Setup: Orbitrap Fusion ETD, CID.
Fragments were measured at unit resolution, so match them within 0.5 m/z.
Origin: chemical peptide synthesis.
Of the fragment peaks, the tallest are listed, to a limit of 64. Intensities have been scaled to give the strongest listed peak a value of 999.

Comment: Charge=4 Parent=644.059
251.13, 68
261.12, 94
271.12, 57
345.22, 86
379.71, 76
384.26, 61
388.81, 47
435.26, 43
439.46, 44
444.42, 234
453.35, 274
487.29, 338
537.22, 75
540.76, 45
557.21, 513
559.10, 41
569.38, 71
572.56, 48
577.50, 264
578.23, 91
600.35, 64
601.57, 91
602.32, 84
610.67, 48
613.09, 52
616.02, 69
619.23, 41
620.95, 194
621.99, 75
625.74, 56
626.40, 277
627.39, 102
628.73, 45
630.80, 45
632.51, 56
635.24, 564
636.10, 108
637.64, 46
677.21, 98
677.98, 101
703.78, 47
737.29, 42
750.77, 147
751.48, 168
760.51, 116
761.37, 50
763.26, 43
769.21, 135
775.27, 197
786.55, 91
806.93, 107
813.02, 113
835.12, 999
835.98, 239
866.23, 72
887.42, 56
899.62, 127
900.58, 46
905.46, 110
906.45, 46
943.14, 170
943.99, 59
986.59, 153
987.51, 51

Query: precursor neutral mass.
2572.207 Da. Working: subtract the proton mass 1.00728 from the m/z, then multiply by 4.

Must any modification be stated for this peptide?
Yes, record carbamidomethylation on C13 and carbamidomethylation on C16.

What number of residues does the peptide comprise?
Residue count: 22.

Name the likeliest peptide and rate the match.
HLLTHSSEPAFLC(cam)AEC(cam)GRGFQR
Match confidence: 99%

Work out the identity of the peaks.
b2 251.13
b6²⁺ 345.22
b8²⁺ 453.35
y14³⁺ 557.21
y10²⁺ 620.95
y11²⁺ 677.21
y12²⁺ 750.77
y20³⁺ 775.27
y13²⁺ 786.55
y21³⁺ 813.02
y14²⁺ 835.12
b8-H2O 887.42
y15²⁺ 899.62
b8 905.46
b8 iso1 906.45
y16²⁺ 943.14
y17²⁺ 986.59

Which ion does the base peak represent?
m/z 835.12 is identified as y14²⁺, representing the last 14 residues (PAFLCAECGRGFQR), charge 2+.

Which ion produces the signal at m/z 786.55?
mz=786.55; ion=y13²⁺; description=the last 13 residues (AFLCAECGRGFQR), charge 2+

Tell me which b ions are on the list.
b2, b6 and b8.